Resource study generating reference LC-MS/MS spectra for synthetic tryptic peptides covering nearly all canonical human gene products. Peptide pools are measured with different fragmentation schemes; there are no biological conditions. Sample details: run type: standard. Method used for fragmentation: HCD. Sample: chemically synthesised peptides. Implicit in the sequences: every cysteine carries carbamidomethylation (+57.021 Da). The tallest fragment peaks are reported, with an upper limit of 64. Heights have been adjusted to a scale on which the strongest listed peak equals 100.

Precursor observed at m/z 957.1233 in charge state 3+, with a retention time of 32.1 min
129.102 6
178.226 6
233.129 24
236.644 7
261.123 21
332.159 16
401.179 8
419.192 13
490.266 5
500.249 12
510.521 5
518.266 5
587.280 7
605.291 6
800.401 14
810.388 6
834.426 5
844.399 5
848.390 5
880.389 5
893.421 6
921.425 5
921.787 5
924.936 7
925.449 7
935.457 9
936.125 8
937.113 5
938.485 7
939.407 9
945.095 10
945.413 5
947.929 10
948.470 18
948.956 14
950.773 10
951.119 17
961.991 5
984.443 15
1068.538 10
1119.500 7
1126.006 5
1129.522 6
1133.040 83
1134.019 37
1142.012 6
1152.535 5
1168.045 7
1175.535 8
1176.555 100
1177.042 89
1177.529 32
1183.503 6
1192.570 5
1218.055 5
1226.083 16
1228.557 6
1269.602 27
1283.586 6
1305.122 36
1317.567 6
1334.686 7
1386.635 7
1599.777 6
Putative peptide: PYASVSPSLSSSSSSGYSGQPNGRAWPR
Match confidence: high
Next best: -
Mods: none
Molecular formula: C123H185N37O43
Calculated monoisotopic mass: 2868.3427 Da
Matched intensity: 49%
Neutral mass: 2868.348 Da
Fragment annotation:
810.388,y15(2+)
984.443,y19(2+)
1133.040,y22(2+)
1176.555,y23(2+)
1226.083,y24(2+)
1269.602,y25(2+)
1305.122,y26(2+)
1386.635,y27(2+)
261.123,b2
332.159,b3
419.192,b4
518.266,b5
605.291,b6
1168.045,y23-17(2+)
401.179,b4-18
500.249,b5-18
587.280,b6-18
233.129,a2
490.266,a5
951.119,p-18(3+)